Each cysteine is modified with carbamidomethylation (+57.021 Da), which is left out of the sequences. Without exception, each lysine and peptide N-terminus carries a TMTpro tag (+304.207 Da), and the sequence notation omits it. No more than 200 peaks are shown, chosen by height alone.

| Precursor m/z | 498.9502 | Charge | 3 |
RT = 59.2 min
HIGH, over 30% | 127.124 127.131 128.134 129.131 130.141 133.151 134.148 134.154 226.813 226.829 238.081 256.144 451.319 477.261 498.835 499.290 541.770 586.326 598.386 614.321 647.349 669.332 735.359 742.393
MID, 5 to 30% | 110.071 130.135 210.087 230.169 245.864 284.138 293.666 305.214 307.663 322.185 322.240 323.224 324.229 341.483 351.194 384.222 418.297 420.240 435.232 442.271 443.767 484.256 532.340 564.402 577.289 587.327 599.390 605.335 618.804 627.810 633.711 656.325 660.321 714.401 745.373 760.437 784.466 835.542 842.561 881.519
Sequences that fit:
  DGHPWFK - firm, 99%
Modifications: only the fixed ones
Formula: C59[13C]14H105N13[15N]4O16
Monoisotopic mass: 1493.8276 Da
Precursor mass error: +0.8 ppm
Cleavages seen: 6 of 6
Measured neutral mass: 1493.829 Da
Order taken from the database: none
Fragment assignments:
* 110.071 = H immonium
* 127.124 = reporter ion
* 127.131 = reporter ion
* 128.134 = reporter ion
* 129.131 = reporter ion
* 130.135 = reporter ion
* 130.141 = reporter ion
* 133.151 = reporter ion
* 134.148 = reporter ion
* 134.154 = reporter ion
* 305.214 = intact tag
* 307.663 = b3++
* 384.222 = y3-NH3++
* 420.240 = b1+
* 451.319 = y1+
* 477.261 = b2+
* 586.326 = a3+
* 587.327 = a3+ isotope
* 598.386 = y2+
* 599.390 = y2+ isotope
* 614.321 = b3+
* 784.466 = y3+
* 881.519 = y4+

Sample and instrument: The enzyme used for digestion was trypsin. Spectra were acquired on Orbitrap Fusion Lumos.